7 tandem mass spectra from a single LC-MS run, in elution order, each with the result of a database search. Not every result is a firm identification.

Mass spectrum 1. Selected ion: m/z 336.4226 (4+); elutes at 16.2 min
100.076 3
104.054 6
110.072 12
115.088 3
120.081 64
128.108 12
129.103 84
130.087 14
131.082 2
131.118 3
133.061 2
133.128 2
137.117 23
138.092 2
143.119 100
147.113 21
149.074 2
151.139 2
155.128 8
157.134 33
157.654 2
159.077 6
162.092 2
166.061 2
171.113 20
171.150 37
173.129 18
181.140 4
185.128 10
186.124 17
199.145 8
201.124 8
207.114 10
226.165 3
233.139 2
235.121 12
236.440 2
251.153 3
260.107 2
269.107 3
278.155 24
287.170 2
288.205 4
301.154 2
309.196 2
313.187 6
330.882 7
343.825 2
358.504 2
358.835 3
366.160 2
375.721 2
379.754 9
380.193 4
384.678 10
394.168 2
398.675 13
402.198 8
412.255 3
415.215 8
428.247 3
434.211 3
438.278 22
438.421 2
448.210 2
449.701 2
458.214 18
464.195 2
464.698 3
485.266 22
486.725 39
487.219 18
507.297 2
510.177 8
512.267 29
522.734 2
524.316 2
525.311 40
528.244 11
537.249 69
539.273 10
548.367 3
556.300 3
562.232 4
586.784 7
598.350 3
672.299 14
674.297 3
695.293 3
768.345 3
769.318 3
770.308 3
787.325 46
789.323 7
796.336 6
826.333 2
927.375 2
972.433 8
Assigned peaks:
104.054	imm M
110.072	imm H
129.103	y1-H2O
130.087	y1-NH3
131.082	int. TG-CO
143.119	a2
147.113	y1
159.077	int. TG
171.113	b2
171.150	int. VV-CO
173.129	int. VT-CO
186.124	int. GK
199.145	int. VV
201.124	int. VT
235.121	int. PH
269.107	int. HM
278.155	y2
301.154	int. GKD
358.504	y9³⁺
366.160	int. PHM
394.168	y6²⁺
402.198	int. TGKD
415.215	y3
449.701	y7-NH3²⁺
458.214	y7²⁺
486.725	y8²⁺
510.177	int. DC(+57.02)PH
512.267	y4
528.244	y9-H2O²⁺
537.249	y9²⁺
586.784	y10²⁺
672.299	y5
769.318	y6-H2O
787.325	y6
Candidates, best first:
1) AVVTGKDC(+57.02)PHMK [very strong]
Explained intensity: 59%
Bonds covered: 10 of 11

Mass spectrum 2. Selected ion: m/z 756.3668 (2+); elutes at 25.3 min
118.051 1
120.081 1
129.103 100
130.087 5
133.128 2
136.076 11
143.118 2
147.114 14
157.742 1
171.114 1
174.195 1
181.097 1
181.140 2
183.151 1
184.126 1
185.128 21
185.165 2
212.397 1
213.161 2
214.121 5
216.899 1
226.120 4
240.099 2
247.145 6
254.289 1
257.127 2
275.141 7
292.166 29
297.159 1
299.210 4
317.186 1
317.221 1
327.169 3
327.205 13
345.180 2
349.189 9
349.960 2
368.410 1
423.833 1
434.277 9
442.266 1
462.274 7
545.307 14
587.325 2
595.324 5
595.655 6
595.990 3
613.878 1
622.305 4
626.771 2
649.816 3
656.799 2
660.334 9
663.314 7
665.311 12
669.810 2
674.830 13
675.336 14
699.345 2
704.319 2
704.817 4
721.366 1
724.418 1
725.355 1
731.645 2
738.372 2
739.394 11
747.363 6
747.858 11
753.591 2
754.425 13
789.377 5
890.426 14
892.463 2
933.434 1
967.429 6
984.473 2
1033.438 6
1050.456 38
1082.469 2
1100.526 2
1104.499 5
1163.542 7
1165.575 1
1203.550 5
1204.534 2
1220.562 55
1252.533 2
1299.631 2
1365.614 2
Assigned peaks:
129.103	y1-H2O
130.087	y1-NH3
136.076	imm Y
143.118	int. GI-CO
147.114	y1
171.114	int. GI
275.141	b2-NH3
292.166	b2
299.210	y3-H2O
317.221	y3
349.189	b3
434.277	a4
462.274	b4
545.307	y6
622.305	b5
626.771	b12²⁺
660.334	y7
674.830	y13²⁺
675.336	y13²⁺ iso1
747.363	precursor-H2O²⁺
747.858	precursor-NH3²⁺
789.377	y8
890.426	y9
967.429	b8
1033.438	y10-NH3
1050.456	y10
1163.542	y11
1220.562	y12
1252.533	b12
1365.614	b13
Candidates, best first:
1) YKGIC(+57.02)TEDGGNGIK [very strong]
Explained intensity: 68%
Bonds covered: 11 of 13

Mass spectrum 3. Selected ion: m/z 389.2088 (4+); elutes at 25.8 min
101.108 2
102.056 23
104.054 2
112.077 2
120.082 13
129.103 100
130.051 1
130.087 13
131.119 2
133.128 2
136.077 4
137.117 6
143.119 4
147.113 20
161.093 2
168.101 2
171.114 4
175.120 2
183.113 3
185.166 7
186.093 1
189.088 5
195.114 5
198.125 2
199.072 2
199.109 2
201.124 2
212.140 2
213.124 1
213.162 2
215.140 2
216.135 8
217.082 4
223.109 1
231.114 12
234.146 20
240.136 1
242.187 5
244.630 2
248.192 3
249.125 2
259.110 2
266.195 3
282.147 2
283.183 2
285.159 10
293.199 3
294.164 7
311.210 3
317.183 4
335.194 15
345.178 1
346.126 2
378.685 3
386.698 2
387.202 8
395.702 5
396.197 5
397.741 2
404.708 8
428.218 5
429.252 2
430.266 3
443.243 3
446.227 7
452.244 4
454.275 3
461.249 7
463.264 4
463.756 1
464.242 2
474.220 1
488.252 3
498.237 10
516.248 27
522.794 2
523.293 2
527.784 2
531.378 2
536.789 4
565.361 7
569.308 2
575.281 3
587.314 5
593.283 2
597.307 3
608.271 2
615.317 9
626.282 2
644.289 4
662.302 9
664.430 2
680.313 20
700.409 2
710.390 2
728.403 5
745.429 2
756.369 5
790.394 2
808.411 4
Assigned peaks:
101.108	imm K
102.056	a1
120.082	imm F
129.103	y1-H2O
130.087	y1-NH3
147.113	y1
161.093	int. TS-CO
168.101	y3²⁺
185.166	int. VL-CO
189.088	int. TS
199.072	int. SE-H2O
213.162	int. VL
216.135	y2-H2O
217.082	int. SE
234.146	y2
242.187	int. LK
249.125	a2
259.110	b2-H2O
317.183	y3-H2O
335.194	y3
345.178	int. KSE
346.126	int. SEE
387.202	b3-H2O
395.702	y7-H2O²⁺
396.197	y7-NH3²⁺
404.708	y7²⁺
446.227	y4-H2O
452.244	y8-H2O²⁺
461.249	y8²⁺
464.242	y4
474.220	int. KSEE
516.248	b4-H2O
536.789	b9-H2O²⁺
593.283	y5
615.317	b5-H2O
662.302	y6-H2O
680.313	y6
728.403	b6-H2O
790.394	y7-H2O
808.411	y7
Candidates, best first:
1) EFKEVLKSEETSK [very strong]
Explained intensity: 67%
Bonds covered: 8 of 12

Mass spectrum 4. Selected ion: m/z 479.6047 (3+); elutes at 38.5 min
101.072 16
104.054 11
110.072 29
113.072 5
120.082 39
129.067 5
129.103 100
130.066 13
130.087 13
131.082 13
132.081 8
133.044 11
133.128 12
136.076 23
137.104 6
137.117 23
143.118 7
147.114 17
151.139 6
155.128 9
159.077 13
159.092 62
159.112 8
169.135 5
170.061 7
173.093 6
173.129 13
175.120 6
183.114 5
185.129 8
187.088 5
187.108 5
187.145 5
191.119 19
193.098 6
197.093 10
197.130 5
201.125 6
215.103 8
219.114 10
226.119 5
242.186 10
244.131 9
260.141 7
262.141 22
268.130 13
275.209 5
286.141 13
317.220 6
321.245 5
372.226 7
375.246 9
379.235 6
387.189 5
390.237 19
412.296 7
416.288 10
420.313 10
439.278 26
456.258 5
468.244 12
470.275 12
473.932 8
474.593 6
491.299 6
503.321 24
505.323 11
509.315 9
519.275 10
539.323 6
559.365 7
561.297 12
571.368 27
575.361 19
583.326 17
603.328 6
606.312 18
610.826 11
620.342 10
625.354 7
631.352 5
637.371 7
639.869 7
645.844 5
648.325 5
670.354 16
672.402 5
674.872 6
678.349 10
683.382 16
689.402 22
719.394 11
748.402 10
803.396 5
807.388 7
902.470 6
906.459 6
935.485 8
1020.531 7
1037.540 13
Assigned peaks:
101.072	imm Q
129.103	y1-H2O
130.087	y1-NH3
131.082	a2
136.076	imm Y
147.114	y1
159.077	b2
159.092	imm W
187.108	y3-NH3²⁺
244.131	y2-H2O
262.141	y2
372.226	y3-H2O
390.237	y3
473.932	precursor-NH3³⁺
503.321	y4
519.275	y8²⁺
583.326	y9²⁺
620.342	b6
631.352	y10-NH3²⁺
639.869	y10²⁺
645.844	b11²⁺
674.872	y11-NH3²⁺
683.382	y11²⁺
689.402	y5
748.402	b7
1037.540	y8
Candidates, best first:
1) ASLKGYQWLKDK [weak]
2) ASIKGYQWLKDK [very weak]
These differ only by I and L, which have the same mass.

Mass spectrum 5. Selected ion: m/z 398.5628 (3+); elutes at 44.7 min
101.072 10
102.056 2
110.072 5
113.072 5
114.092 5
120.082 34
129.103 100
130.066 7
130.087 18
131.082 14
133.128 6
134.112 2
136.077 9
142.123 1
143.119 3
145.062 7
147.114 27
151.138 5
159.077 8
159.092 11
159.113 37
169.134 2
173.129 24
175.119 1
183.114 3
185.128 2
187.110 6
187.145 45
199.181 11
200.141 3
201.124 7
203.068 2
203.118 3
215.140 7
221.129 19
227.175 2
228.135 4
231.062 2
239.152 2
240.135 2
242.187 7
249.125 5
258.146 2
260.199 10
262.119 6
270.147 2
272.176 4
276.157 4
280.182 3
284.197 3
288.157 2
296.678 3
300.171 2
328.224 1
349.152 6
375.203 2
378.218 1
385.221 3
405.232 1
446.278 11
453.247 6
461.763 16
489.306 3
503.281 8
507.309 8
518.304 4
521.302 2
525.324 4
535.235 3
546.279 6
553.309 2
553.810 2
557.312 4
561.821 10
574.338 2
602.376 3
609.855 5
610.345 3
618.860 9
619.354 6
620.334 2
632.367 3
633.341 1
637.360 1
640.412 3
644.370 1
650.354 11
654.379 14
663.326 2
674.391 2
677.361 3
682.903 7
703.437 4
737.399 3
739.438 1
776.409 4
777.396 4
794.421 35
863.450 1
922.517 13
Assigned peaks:
101.072	imm Q
129.103	y1-H2O
130.087	y1-NH3
131.082	a2
136.077	imm Y
147.114	y1
159.077	b2
159.092	imm W
242.187	y2-H2O
260.199	y2
349.152	int. GYQ
446.278	y3
453.247	y7-NH3²⁺
461.763	y7²⁺
518.304	y8²⁺
535.235	int. GYQW
553.309	y9-NH3²⁺
553.810	y9-NH3²⁺ iso1
557.312	y4-NH3
561.821	y9²⁺
574.338	y4
737.399	y5
777.396	y6-NH3
794.421	y6
922.517	y7
Candidates, best first:
1) ASLKGYQWLK [weak]
2) ASIKGYQWLK [very weak]
These differ only by I and L, which have the same mass.

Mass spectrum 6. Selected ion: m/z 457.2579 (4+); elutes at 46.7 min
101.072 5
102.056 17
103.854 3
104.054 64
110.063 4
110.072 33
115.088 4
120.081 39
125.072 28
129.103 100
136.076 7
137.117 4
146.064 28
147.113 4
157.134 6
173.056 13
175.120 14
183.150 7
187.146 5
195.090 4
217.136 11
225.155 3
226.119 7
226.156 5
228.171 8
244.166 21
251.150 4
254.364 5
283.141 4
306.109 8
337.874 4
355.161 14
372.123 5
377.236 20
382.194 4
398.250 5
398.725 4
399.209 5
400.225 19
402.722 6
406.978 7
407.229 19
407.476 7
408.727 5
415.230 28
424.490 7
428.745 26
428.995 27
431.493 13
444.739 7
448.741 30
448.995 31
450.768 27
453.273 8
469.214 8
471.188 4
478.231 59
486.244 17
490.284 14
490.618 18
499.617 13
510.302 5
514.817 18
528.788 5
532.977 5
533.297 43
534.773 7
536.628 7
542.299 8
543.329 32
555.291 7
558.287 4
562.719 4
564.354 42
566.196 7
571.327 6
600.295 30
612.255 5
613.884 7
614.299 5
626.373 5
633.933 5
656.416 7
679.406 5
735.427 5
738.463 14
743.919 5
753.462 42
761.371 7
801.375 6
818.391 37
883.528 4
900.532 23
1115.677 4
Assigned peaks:
101.072	imm Q
102.056	imm E
104.054	imm M
120.081	imm F
129.103	y1-H2O
147.113	y1
226.156	y2-H2O
244.166	y2
355.161	int. PQE
377.236	y7²⁺
415.230	y4
428.745	y15⁴⁺
428.995	y15⁴⁺ iso1
450.768	y8²⁺
453.273	y12³⁺
510.302	int. PIKGN
514.817	y9²⁺
543.329	y5
564.354	y10²⁺
571.327	y15³⁺
613.884	y11²⁺
656.416	y6
679.406	y12²⁺
743.919	y13²⁺
753.462	y7
900.532	y8
Candidates, best first:
1) NPQEMVVKFPIKGNPK [very strong]
Explained intensity: 45%
Bonds covered: 13 of 15

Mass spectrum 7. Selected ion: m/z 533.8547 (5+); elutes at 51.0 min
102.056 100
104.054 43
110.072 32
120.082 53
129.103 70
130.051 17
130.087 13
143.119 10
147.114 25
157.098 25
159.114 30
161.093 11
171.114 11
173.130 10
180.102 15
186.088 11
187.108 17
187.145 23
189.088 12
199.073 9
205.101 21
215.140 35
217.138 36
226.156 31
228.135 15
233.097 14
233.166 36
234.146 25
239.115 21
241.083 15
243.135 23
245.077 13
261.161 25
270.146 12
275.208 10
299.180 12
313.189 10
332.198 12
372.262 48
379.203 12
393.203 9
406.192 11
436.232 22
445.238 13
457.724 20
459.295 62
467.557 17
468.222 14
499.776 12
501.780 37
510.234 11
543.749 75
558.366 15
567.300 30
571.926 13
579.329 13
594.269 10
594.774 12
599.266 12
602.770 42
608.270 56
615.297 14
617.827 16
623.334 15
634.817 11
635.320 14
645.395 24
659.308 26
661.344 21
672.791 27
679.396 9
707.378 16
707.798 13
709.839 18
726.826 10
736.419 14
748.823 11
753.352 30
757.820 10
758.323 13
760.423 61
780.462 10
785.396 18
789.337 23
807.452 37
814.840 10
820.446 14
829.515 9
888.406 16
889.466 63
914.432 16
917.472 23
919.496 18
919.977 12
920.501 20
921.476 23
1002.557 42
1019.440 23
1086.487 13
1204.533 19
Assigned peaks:
102.056	imm E
104.054	imm M
110.072	imm H
120.082	imm F
129.103	y1-H2O
130.087	y1-NH3
143.119	int. GL-CO
147.114	y1
159.114	int. SV-CO
161.093	int. ST-CO
171.114	int. GL
187.108	int. SV
189.088	int. ST
205.101	int. TM-CO
215.140	int. LE-CO
226.156	int. PK
233.097	int. TM
243.135	int. LE
245.077	int. DE
275.208	y2
313.189	int. SPK
372.262	y3
393.203	b7²⁺
436.232	y8-H2O²⁺
445.238	y8²⁺
457.724	b8²⁺
459.295	y4
468.222	b4
501.780	y9²⁺
543.749	b10²⁺
558.366	y5
567.300	y10²⁺
599.266	b11-H2O²⁺
608.270	b11²⁺
615.297	b5
617.827	y11²⁺
645.395	y6
661.344	y12²⁺
672.791	b12²⁺
707.798	b13-NH3²⁺
757.820	b14-H2O²⁺
758.323	b14-NH3²⁺
760.423	y7
785.396	b7
889.466	y8
914.432	b8
1002.557	y9
1086.487	b10
Candidates, best first:
1) SKDHFGLEGDEESTMLEDSVSPKK [very strong]
Explained intensity: 60%
Bonds covered: 18 of 23

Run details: Sample organism: Homo sapiens. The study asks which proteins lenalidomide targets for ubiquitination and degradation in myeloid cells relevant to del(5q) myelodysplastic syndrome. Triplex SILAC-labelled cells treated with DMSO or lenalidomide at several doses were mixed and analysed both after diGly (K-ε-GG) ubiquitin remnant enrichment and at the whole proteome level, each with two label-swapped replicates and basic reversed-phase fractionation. Sample conditions: extract: whole proteome; method: triplex SILAC (light/medium/heavy), basic reversed-phase fractionation, Q Exactive; silac mix: light DMSO, medium lenalidomide 1 uM, heavy lenalidomide 10 uM; fraction: 14. The enzyme used for digestion was trypsin. Dissociation method: HCD.